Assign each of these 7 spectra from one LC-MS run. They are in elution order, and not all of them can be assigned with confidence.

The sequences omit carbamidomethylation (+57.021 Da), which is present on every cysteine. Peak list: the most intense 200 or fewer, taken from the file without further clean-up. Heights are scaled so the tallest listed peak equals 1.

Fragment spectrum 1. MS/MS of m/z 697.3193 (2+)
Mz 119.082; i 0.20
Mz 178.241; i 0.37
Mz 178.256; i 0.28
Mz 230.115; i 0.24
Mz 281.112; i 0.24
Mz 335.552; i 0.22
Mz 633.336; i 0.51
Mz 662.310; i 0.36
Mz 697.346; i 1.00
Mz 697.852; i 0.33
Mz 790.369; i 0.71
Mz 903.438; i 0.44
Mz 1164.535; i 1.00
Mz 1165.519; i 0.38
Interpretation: TQTCIQNCVNR
Estimated confidence: 90%
Competing matches: none
Elemental formula: C53H92N20O20S2
Matched intensity: 37%
Bond coverage: 3 of 10
Precursor neutral mass: 1392.624 Da
Peak assignments:
- b2, 230.115
- y5, 662.310
- y6, 790.369
- y9, 1164.535

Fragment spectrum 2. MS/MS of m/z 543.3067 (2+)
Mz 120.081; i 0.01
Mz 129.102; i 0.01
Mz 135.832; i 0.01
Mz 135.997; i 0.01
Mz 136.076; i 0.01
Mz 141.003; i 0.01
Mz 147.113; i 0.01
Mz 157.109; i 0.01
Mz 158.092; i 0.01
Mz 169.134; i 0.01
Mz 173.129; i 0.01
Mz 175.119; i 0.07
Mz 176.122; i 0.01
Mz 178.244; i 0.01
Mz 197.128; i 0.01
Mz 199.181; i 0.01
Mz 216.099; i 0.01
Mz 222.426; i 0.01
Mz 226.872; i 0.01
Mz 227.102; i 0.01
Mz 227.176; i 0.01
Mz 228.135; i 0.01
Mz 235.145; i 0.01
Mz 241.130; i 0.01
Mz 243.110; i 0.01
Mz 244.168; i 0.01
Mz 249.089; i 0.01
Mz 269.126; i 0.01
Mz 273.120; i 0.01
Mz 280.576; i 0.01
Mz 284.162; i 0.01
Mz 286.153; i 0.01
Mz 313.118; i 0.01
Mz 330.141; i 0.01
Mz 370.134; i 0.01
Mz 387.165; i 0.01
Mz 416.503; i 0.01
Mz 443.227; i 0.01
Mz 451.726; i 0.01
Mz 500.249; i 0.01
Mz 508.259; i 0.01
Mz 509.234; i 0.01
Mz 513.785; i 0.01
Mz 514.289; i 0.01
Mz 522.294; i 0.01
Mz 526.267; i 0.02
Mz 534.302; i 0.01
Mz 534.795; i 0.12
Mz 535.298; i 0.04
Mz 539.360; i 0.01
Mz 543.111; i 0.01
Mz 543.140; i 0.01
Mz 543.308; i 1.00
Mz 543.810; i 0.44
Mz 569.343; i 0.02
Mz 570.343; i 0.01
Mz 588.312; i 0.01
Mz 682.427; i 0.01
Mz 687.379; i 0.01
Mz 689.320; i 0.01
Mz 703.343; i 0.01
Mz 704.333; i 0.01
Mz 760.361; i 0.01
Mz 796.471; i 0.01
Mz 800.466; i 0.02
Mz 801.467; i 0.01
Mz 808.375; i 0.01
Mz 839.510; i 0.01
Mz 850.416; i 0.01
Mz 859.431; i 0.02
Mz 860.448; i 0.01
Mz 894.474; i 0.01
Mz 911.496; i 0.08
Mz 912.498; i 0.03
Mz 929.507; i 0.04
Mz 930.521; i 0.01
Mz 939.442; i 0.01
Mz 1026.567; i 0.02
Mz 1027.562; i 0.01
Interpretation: REIGLLNDR
Estimated confidence: 99%
Competing matches: none
Elemental formula: C45H80N16O15
Matched intensity: 86%
Bond coverage: 7 of 8
Precursor neutral mass: 1084.599 Da
Peak assignments:
- y1-H2O, 157.109
- y1-NH3, 158.092
- y1, 175.119
- y1 13C, 176.122
- LL-CO internal, 199.181
- LL internal, 227.176
- LN internal, 228.135
- b2-NH3, 269.126
- y2-NH3, 273.120
- b2, 286.153
- y3-NH3, 387.165
- y4-NH3, 500.249
- p-H2O++, 534.302
- p-NH3++, 534.795
- p-NH3++ 13C, 535.298
- p++, 543.308
- p++ 13C, 543.810
- b5, 569.343
- b5 13C, 570.343
- b6, 682.427
- y6, 687.379
- b7, 796.471
- y7, 800.466
- y7 13C, 801.467
- b8-NH3, 894.474
- b8, 911.496
- b8 13C, 912.498
- y8, 929.507

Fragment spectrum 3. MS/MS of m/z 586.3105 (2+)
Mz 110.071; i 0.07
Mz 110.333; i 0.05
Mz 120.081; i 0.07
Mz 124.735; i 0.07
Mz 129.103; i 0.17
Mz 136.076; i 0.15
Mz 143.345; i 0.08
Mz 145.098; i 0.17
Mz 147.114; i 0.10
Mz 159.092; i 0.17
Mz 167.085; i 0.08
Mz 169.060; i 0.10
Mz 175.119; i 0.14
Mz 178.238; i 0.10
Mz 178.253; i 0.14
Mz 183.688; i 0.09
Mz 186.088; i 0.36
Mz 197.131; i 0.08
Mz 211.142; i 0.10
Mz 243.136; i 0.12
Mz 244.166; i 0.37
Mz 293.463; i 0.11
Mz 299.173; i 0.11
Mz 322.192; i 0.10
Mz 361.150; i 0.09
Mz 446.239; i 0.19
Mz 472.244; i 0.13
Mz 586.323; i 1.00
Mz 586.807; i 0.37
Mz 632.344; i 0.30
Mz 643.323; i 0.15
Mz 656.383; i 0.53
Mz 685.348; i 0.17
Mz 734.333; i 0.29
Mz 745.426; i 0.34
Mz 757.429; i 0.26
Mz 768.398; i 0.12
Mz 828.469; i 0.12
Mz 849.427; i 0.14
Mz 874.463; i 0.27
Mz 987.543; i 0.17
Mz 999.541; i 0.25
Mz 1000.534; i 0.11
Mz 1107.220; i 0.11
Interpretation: ATGNATPIAMPK
Estimated confidence: 99%
Competing matches: none
Elemental formula: C50H86N14O16S
Matched intensity: 26%
Bond coverage: 7 of 11
Precursor neutral mass: 1170.606 Da
Peak assignments:
- y1-H2O, 129.103
- a2, 145.098
- y1, 147.114
- y2, 244.166
- y4, 446.239
- y6, 656.383
- y7, 757.429
- y8, 828.469
- y10, 999.541

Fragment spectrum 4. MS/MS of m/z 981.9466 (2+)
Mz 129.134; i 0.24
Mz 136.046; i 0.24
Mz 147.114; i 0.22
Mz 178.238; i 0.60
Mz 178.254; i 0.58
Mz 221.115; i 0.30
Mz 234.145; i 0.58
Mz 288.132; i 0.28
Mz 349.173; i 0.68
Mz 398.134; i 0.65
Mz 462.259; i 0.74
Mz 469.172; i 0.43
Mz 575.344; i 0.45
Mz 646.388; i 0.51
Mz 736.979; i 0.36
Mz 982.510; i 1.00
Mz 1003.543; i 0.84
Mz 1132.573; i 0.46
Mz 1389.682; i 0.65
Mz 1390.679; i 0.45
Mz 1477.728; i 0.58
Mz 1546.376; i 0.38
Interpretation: EGGDGASGAEEGTAQALLDSK
Estimated confidence: 90%
Competing matches: none
Elemental formula: C78H127N23O36
Matched intensity: 59%
Bond coverage: 9 of 20
Precursor neutral mass: 1961.879 Da
Peak assignments:
- y1, 147.114
- y2, 234.145
- y3, 349.173
- b5-H2O, 398.134
- y4, 462.259
- b6-H2O, 469.172
- y5, 575.344
- y6, 646.388
- y10, 1003.543
- y11, 1132.573
- y14, 1389.682
- y14 13C, 1390.679

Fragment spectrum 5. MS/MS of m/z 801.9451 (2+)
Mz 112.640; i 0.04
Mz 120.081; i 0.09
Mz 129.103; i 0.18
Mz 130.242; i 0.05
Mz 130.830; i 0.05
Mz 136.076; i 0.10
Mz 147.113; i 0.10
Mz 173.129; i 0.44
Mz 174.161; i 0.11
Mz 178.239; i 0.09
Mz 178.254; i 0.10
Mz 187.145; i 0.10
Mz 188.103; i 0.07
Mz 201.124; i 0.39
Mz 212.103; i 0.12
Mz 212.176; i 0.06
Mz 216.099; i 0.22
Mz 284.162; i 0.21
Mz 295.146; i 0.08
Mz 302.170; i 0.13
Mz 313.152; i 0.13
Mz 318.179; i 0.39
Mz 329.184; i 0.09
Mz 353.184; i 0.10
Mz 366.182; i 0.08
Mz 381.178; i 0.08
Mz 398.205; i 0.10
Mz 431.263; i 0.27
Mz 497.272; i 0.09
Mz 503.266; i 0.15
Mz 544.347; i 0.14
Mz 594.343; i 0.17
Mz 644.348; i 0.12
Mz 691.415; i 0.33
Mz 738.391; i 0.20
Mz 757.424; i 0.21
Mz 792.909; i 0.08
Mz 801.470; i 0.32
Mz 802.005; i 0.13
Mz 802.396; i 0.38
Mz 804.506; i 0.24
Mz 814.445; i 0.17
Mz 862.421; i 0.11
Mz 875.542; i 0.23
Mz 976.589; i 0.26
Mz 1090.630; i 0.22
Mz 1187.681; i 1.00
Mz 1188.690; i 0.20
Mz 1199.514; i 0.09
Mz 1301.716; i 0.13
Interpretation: SLTNPNTAIFLIGNK
Estimated confidence: 99%
Competing matches: none
Elemental formula: C72H119N19O22
Matched intensity: 66%
Bond coverage: 12 of 14
Precursor neutral mass: 1601.876 Da
Peak assignments:
- imm. F, 120.081
- y1-H2O, 129.103
- y1, 147.113
- a2, 173.129
- TN-CO internal, 188.103
- b2, 201.124
- NP internal, 212.103
- TN internal, 216.099
- b3-H2O, 284.162
- b3, 302.170
- TNP internal, 313.152
- y3, 318.179
- LTN internal, 329.184
- b4-H2O, 398.205
- y4, 431.263
- PNTAI internal, 497.272
- y5, 544.347
- y11++, 594.343
- y6, 691.415
- y7, 804.506
- y8, 875.542
- y9, 976.589
- y10, 1090.630
- y11, 1187.681
- y11 13C, 1188.690
- y12, 1301.716

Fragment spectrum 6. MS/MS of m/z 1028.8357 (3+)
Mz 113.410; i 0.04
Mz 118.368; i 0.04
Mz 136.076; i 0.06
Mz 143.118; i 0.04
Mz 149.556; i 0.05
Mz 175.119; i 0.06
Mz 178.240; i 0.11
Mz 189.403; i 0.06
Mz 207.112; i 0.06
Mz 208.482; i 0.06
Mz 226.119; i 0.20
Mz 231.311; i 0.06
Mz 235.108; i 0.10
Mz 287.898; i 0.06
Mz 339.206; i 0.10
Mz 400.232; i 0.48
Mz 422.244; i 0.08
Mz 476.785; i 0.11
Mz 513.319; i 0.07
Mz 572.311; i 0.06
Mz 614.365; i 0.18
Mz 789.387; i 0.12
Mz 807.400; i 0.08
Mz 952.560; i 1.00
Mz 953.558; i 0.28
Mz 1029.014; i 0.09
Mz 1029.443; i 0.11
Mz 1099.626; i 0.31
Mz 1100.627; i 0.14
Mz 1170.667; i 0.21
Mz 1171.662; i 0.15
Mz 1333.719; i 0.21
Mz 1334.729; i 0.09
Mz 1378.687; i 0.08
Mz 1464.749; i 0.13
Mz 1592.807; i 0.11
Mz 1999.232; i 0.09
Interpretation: AYSSIDGISCNPVQGAMYAFPQITIPQR
Estimated confidence: 90%
Competing matches: none
Elemental formula: C136H210N36O42S2
Matched intensity: 76%
Bond coverage: 10 of 27
Precursor neutral mass: 3083.485 Da
Peak assignments:
- imm. Y, 136.076
- y1, 175.119
- a2, 207.112
- PQ internal, 226.119
- b2, 235.108
- PQI internal, 339.206
- y3, 400.232
- y8++, 476.785
- y4, 513.319
- y5, 614.365
- b8-H2O, 789.387
- b8, 807.400
- y8, 952.560
- y8 13C, 953.558
- y9, 1099.626
- y9 13C, 1100.627
- y10, 1170.667
- y10 13C, 1171.662
- y11, 1333.719
- y11 13C, 1334.729

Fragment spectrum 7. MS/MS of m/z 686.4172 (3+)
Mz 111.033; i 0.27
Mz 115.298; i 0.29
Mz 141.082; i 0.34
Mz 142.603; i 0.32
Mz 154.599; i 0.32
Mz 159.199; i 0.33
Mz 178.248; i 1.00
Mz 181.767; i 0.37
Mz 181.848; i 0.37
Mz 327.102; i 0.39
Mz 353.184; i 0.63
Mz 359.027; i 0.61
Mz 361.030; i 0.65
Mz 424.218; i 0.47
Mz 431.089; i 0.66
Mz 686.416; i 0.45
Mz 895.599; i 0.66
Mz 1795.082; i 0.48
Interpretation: (pyro)-QIQAVLDANLLPVLINVLK
Estimated confidence: 60%
Competing matches: none
Precursor neutral mass: 2056.230 Da
Peak assignments:
- b3, 353.184
- b4, 424.218
- p+++, 686.416
- y8, 895.599

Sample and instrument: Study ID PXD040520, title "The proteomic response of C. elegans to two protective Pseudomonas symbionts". This sample is of Caenorhabditis elegans origin. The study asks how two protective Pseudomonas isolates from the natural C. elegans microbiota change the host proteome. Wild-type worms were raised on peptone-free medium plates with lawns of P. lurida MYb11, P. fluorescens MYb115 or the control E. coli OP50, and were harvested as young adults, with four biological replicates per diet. Recorded for this sample: material: whole body; genotype: wild type; treatment: Escherichia coli OP50 (control); time: 12 h post L4 (young adult); medium: peptone-free medium plates. Protease: trypsin. The mass spectrometer used was Orbitrap Fusion Lumos, with HCD as the fragmentation method.